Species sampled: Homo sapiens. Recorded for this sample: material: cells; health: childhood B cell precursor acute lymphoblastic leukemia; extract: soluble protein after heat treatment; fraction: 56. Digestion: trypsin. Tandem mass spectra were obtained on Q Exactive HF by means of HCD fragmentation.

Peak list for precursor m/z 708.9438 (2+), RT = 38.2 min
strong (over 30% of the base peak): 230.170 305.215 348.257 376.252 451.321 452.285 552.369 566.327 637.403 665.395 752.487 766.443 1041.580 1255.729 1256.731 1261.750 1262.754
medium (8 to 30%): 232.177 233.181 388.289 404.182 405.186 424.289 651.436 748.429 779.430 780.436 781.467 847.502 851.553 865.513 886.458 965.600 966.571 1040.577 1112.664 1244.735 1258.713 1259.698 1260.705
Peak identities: y1 = 451.321, y2 = 552.369, y3 = 651.436, y4 = 752.487, y5 = 851.553, y6 = 965.600, b1 = 452.285, b2 = 566.327, b3 = 665.395, b4 = 766.443, b5 = 865.513, b4-H2O = 748.429, b5-H2O = 847.502, a1 = 424.289, a3 = 637.403, tag ion = 305.215
Ranked matches:
1. (+304.21)-FNVTVTK(+304.21): very strong, 99%
Modifications: a TMTpro tag on the N-terminus and a TMTpro tag on K7
Theoretical neutral mass: 1415.8633 Da
Share of listed intensity explained: 43%
Bonds covered: 6 of 6
Protein's organism: Homo sapiens
Residues whose order the peaks leave open: none